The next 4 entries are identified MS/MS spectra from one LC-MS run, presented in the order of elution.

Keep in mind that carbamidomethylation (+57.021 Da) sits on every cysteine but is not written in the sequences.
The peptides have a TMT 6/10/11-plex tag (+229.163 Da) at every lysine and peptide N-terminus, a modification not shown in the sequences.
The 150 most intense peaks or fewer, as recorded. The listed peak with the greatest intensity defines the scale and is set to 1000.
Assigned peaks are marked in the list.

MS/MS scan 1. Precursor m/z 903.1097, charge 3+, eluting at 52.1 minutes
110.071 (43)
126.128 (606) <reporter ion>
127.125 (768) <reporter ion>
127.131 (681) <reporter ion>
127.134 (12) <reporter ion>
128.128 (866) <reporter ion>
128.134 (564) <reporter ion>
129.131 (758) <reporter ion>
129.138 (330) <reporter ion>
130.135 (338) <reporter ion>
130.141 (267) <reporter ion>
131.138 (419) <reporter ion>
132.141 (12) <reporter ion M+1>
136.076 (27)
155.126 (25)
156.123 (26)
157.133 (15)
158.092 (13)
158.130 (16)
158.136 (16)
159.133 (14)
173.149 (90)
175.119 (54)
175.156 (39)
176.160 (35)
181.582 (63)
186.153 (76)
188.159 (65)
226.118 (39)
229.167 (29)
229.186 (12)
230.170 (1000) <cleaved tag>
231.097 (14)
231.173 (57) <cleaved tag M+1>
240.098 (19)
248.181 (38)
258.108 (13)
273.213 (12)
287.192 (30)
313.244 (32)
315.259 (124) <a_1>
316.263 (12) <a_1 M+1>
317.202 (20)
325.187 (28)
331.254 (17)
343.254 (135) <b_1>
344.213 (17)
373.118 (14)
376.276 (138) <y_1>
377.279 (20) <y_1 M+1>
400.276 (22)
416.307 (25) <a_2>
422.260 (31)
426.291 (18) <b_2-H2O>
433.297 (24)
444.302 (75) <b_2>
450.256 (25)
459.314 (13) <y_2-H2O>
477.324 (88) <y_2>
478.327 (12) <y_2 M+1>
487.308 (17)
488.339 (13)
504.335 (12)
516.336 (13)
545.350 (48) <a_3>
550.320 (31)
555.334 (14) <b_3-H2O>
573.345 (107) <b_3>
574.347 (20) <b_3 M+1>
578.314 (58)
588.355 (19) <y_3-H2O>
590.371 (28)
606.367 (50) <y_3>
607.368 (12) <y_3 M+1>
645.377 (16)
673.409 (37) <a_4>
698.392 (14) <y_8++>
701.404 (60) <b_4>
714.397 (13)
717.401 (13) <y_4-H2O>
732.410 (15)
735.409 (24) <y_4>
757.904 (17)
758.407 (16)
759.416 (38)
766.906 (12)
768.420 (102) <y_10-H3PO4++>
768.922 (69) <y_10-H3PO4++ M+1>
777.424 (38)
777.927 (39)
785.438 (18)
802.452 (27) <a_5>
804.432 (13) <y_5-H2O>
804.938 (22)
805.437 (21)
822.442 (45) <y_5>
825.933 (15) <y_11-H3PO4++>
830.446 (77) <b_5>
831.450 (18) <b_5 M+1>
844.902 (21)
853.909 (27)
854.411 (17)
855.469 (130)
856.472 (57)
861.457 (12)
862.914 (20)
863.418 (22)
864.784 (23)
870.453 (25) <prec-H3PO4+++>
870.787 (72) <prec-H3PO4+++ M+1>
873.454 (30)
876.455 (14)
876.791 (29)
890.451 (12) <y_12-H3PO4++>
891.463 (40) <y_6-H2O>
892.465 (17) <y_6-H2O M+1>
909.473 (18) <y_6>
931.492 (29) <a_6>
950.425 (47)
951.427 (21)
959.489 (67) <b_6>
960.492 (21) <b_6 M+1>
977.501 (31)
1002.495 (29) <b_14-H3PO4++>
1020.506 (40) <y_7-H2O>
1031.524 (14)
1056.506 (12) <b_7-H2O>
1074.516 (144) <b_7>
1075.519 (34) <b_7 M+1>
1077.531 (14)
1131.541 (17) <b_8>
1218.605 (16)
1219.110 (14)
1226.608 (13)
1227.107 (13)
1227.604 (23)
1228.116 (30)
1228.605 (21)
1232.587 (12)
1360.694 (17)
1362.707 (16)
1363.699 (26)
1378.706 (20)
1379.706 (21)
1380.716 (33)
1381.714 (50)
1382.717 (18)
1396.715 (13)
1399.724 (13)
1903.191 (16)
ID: LTEQEEN[Deamidated]GT[Phospho]KESSEETK - 0.90
Calculated monoisotopic mass: 2706.3093 Da

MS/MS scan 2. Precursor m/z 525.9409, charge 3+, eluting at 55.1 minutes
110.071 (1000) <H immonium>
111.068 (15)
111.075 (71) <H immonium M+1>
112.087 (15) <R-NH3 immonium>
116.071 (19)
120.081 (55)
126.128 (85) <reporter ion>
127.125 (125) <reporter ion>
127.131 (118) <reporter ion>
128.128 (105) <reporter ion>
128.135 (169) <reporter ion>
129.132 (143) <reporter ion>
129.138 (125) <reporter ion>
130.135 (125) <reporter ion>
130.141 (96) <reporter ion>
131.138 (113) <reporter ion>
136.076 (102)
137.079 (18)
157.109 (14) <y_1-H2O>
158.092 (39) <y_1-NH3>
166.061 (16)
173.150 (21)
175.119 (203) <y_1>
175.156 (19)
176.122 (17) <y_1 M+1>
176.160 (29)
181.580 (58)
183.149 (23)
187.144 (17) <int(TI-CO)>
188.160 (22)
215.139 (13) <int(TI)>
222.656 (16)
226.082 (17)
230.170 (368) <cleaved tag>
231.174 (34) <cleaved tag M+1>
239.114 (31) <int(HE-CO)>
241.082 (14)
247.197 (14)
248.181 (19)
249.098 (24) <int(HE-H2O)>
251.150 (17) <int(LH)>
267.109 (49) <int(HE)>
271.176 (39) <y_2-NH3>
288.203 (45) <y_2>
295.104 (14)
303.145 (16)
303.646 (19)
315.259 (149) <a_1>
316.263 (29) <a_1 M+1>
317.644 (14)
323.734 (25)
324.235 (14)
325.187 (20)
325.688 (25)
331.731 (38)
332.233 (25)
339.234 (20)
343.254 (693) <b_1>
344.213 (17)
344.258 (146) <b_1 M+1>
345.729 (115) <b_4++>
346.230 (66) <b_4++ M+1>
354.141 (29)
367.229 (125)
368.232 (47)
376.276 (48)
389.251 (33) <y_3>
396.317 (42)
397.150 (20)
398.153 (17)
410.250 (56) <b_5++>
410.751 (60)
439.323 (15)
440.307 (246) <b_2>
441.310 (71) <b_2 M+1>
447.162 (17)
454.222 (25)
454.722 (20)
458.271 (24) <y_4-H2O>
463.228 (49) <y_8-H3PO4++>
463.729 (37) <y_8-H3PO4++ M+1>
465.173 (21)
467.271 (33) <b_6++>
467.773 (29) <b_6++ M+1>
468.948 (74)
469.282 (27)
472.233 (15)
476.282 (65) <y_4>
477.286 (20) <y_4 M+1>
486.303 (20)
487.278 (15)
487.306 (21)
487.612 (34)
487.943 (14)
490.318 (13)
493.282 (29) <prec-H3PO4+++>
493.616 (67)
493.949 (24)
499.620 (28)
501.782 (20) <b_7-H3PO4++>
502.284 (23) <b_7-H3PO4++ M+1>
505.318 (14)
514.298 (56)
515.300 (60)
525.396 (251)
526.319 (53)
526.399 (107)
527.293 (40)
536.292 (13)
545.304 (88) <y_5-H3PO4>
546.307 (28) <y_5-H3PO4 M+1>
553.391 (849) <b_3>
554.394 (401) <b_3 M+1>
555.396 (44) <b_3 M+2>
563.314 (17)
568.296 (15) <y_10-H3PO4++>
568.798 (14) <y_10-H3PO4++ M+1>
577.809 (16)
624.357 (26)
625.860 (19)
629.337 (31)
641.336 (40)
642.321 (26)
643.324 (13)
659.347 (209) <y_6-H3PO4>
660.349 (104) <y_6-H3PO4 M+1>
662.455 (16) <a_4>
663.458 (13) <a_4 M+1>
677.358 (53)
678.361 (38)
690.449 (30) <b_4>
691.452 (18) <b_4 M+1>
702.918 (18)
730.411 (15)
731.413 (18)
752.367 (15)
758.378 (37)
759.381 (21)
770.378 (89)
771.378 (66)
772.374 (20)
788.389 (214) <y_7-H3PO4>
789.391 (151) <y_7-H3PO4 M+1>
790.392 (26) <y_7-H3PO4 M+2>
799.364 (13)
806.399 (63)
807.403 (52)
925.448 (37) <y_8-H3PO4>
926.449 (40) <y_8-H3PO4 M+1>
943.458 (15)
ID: LPLHENS[Phospho]STIR - 0.98
Calculated monoisotopic mass: 1574.8021 Da
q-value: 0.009

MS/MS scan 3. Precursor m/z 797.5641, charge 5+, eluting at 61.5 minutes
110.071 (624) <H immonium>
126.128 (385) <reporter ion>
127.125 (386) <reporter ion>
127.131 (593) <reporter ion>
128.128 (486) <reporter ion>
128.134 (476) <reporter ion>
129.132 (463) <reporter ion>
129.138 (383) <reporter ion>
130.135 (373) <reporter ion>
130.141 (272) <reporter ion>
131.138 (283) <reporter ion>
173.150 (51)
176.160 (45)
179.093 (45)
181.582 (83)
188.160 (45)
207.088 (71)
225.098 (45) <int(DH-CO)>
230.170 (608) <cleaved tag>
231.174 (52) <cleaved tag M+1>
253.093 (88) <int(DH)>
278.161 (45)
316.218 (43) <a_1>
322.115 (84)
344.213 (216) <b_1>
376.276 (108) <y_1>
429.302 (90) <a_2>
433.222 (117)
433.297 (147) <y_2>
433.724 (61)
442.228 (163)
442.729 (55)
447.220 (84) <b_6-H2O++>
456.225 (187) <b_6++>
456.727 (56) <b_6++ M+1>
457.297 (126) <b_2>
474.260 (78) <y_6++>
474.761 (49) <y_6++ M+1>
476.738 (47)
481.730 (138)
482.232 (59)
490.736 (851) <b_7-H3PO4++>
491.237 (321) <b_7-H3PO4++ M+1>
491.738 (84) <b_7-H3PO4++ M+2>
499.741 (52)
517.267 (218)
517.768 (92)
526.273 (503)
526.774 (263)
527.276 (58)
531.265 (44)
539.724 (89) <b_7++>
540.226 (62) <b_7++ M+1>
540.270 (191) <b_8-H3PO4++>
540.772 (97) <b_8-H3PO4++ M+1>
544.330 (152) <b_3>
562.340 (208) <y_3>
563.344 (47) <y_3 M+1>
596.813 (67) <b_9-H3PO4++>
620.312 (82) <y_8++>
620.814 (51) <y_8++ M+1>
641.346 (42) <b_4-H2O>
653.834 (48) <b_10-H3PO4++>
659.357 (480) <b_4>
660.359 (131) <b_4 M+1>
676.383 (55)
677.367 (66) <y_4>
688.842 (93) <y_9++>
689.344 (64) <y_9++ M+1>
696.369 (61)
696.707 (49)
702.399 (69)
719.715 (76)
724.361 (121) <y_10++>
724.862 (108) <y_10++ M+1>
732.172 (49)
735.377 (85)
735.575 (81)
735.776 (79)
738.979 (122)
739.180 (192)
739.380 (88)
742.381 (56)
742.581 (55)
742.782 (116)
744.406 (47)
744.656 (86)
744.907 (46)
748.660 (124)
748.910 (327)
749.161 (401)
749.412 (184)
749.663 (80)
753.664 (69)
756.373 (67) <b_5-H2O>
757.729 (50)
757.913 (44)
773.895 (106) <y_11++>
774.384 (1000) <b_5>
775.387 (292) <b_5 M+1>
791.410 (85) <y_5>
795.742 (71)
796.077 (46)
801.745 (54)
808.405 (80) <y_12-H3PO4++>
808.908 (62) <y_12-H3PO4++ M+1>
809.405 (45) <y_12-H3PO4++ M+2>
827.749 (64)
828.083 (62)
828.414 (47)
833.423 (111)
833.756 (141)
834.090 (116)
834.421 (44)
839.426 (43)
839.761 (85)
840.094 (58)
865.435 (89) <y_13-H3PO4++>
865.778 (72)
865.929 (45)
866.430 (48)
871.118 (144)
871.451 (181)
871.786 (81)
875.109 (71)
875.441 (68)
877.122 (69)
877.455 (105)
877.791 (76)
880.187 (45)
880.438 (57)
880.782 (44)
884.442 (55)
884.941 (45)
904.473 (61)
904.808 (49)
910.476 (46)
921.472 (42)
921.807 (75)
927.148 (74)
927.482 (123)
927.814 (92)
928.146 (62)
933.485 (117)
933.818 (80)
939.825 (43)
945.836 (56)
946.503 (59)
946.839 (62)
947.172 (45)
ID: NISDDHS[Phospho]VLNNNS[Phospho]KNS[Phospho]VAHYERNDEGK - 0.98
Calculated monoisotopic mass: 3982.7858 Da
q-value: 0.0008

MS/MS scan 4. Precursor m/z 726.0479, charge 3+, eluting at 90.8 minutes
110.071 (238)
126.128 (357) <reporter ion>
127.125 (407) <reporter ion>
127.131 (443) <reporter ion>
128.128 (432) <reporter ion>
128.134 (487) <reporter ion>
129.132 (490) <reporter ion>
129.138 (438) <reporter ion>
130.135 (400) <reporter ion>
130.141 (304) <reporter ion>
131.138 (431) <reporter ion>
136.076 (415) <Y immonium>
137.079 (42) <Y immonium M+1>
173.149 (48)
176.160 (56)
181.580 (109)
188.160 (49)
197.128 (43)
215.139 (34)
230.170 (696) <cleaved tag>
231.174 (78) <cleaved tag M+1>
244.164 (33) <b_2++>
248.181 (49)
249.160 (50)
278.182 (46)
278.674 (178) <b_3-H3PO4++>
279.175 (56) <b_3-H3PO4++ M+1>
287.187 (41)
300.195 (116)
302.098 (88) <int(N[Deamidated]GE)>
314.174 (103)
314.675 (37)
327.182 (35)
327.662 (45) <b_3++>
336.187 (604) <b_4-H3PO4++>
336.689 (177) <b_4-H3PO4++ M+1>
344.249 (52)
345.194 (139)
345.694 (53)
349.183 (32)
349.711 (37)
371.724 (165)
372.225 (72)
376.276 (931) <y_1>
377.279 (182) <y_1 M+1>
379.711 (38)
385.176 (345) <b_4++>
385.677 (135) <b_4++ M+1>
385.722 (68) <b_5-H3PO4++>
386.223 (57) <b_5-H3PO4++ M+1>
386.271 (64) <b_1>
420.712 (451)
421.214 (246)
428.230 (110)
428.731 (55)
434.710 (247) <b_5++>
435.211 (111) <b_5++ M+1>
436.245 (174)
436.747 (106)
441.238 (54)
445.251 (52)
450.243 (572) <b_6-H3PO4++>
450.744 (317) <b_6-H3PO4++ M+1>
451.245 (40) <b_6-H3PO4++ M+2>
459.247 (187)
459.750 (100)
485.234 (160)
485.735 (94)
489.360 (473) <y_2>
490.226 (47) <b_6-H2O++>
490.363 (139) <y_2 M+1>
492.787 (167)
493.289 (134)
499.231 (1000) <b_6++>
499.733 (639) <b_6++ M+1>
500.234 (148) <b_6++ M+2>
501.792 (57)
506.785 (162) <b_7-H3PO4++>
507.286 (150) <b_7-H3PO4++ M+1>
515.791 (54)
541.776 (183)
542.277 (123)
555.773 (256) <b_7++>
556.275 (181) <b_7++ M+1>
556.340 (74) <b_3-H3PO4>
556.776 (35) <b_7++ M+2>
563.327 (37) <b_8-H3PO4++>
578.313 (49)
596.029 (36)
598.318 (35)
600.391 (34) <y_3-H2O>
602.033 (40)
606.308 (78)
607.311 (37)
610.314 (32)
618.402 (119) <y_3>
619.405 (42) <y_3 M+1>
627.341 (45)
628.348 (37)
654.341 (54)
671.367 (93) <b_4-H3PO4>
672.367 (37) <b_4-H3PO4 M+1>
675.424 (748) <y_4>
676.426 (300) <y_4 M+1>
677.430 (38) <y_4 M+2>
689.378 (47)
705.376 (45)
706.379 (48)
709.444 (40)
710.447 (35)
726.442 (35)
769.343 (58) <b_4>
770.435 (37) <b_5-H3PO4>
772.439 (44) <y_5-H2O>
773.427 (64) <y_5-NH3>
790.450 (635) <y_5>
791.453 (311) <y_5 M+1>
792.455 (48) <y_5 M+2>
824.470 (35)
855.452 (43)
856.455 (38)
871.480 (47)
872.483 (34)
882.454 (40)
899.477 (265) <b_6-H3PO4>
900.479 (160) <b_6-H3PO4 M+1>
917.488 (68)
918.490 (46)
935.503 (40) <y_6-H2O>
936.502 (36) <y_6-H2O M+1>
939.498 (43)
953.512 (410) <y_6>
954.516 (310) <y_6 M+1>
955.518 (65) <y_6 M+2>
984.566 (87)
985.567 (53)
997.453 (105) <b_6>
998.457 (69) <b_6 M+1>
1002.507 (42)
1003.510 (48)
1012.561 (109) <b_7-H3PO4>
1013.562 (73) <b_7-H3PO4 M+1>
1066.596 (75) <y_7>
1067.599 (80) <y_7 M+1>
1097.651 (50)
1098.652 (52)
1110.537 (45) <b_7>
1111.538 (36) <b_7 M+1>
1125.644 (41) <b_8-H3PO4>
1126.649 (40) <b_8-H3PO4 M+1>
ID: RTS[Phospho]DVEIIYN[Deamidated]GEIK - 0.90
Calculated monoisotopic mass: 2175.1230 Da

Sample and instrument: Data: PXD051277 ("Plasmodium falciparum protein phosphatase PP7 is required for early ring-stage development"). The sample analysed here came from Plasmodium falciparum 3D7. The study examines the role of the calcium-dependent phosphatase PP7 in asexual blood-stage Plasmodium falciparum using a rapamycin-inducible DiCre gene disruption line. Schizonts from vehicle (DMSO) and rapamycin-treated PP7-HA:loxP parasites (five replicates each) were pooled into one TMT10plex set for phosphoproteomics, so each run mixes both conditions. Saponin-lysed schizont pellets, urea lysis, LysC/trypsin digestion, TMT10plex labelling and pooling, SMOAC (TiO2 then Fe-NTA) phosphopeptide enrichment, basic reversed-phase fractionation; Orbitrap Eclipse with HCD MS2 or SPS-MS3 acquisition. The sample: strain: 3D7 DiCre PP7-HA:loxP; material: schizonts (saponin-lysed parasite pellet); medium: RPMI 1640 with Albumax II in human erythrocytes; extract: SMOAC phosphopeptide enrichment, basic reversed-phase fractionation; tmt channels: vehicle (DMSO) vs rapamycin-induced PP7 disruption, 5 each; fraction: fraction 4. For digestion, trypsin was used. Spectra from Orbitrap Eclipse, fragmentation method HCD.